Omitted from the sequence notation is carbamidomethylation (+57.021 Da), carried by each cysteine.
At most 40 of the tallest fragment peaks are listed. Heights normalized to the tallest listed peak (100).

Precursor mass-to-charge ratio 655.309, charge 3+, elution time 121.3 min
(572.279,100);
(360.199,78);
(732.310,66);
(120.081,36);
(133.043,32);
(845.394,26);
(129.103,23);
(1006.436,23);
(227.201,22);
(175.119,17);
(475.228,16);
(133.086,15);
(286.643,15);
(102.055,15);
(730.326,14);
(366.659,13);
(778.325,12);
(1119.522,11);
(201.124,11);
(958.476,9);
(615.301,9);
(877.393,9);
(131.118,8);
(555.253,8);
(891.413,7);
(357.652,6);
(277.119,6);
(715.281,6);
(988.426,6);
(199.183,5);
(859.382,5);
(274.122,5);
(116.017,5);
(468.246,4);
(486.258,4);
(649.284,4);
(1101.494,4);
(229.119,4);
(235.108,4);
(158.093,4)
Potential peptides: {"DLKEEDFELLCPDGQR": "confident"}
Bonds covered: 12 of 15; Protein: Transferrin-like domain-containing protein (LOC477072, A0A8C0MP09); Organism: Canis lupus; Measured neutral mass: 1962.905 Da; Order not shown by the fragments: D1-L2, K3-E4, G14-Q15
Peaks accounted for: imm(E) 102.055, imm(F) 120.081, imm(C(cam)) 133.043, y1-NH3 158.093, y1 175.119, a2 201.124, b2 229.119, internal-LC 274.122, internal-FE 277.119, y5++ 286.643, y6-H2O++ 357.652, y3 360.199, y6++ 366.659, b4-H2O 468.246, y4 475.228, b4 486.258, y5-NH3 555.253, y5 572.279, b5 615.301, y6-NH3 715.281, b6 730.326, y6 732.310, y7 845.394, b7-H2O 859.382, b7 877.393, y8 958.476, b8-H2O 988.426, b8 1006.436, b9 1119.522

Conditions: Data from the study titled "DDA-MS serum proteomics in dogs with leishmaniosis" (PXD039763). The origin of the sample is Canis lupus familiaris. Sample details: material: serum; extract: SCX elution 100 mM NH4HCO3. Digestion enzyme: trypsin. Data acquired on Q Exactive.